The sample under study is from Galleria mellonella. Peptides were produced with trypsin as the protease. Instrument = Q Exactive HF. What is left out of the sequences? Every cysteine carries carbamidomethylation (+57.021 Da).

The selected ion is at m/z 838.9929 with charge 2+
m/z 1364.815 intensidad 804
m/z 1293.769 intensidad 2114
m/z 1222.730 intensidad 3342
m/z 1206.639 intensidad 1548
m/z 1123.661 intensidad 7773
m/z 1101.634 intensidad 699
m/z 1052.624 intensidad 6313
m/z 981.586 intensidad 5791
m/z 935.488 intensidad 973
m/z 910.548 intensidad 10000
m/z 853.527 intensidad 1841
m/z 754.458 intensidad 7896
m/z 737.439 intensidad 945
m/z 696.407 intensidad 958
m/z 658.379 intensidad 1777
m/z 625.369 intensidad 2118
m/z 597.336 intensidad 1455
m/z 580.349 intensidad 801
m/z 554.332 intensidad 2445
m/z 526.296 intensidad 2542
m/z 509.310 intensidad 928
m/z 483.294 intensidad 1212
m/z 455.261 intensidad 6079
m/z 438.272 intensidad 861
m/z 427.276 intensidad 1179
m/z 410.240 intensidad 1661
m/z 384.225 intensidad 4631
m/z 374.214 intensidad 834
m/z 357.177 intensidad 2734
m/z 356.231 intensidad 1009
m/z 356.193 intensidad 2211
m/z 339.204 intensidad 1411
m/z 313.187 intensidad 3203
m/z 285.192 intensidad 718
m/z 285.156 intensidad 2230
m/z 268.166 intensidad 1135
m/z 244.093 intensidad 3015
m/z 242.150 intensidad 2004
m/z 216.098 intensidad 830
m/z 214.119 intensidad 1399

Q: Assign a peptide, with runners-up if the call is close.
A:
* AAVAAAVAAAGVPALVQAR - 0.99

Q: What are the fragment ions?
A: 214.119 int(AAA), 242.150 b3, 268.166 int(VPA), 285.192 a4, 313.187 b4, 356.231 a5, 374.214 y3, 384.225 b5, 455.261 b6, 509.310 int(PALVQ), 554.332 b7, 580.349 int(PALVQA), 625.369 b8, 696.407 b9, 737.439 y7-NH3, 754.458 y7, 853.527 y8, 910.548 y9, 981.586 y10, 1052.624 y11, 1123.661 y12, 1222.730 y13, 1293.769 y14, 1364.815 y15

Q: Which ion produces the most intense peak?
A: m/z 910.548, ion y9, the last 9 residues (GVPALVQAR), charge 1+.

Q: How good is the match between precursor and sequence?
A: Calculated m/z 838.9939 implies an error of -1.2 ppm.

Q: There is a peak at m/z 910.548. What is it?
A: m/z 910.548: y9, the last 9 residues (GVPALVQAR), charge 1+.

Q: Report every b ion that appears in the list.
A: b3, b4, b5, b6, b7, b8 and b9.